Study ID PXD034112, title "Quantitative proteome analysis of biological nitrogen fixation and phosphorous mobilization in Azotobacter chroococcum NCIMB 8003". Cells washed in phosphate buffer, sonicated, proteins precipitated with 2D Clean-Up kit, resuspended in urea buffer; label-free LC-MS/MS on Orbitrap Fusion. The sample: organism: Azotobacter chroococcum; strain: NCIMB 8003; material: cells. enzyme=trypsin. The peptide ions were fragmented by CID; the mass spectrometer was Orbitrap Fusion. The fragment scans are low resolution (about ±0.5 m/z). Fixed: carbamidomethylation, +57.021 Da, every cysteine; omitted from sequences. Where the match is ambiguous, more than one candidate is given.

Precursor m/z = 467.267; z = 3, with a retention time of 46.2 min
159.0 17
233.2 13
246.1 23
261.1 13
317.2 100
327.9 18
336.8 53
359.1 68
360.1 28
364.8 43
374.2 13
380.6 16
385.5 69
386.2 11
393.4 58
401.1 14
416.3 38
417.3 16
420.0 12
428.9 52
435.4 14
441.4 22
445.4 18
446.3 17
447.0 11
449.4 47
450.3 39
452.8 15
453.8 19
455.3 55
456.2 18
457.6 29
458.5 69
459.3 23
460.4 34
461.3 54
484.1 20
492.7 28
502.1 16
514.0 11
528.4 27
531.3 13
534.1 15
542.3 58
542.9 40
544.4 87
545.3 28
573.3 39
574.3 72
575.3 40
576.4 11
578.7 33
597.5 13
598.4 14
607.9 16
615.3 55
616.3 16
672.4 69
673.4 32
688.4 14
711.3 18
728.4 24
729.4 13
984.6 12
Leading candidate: ANQSTLIQQVAAR
Estimated confidence: near certain, 99%
Could also be: none close
Bond coverage: 9 of 12
Labelled peaks: y2 +AR 246.1; y3 +A 317.2; y4 +V 416.3; y5 +Q 544.4; y6 +Q 672.4; y6(2+) 336.8; y7(2+) +I 393.4; y11(2+) 607.9; b4 401.1; b5 +T 502.1; b6 +L 615.3; b7 +I 728.4; b7(2+) 364.8; b8(2+) +Q 428.9; b9 +Q 984.6; b9(2+) 492.7; b10(2+) +V 542.3; p-H2O(3+) 461.3; y5 iso1 545.3; b6 iso1 616.3; y6 iso1 673.4; b7 iso1 729.4